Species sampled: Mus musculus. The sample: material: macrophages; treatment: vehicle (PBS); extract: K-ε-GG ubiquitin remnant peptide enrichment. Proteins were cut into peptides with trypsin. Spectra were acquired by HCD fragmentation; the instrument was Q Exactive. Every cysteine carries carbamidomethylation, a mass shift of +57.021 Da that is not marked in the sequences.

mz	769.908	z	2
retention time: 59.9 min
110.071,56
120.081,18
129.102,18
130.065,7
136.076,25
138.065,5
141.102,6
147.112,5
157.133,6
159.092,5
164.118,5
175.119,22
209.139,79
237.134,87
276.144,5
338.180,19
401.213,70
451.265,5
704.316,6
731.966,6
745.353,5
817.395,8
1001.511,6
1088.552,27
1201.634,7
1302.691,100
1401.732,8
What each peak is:
110.071	imm H
175.119	y1
209.139	a2
237.134	b2
338.180	b3
401.213	y3
451.265	b4
704.316	y6
817.395	y7
1001.511	y9
1088.552	y10
1201.634	y11
1302.691	y12
1401.732	y13
Potential peptides:
#1 HVTLSALLSTDPER | fairly high
Formula: C66H111N19O23
Share of listed intensity explained: 81%
Cleavages seen: 9 of 13
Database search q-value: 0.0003
Organism: Mus musculus
Observed mass: 1537.801 Da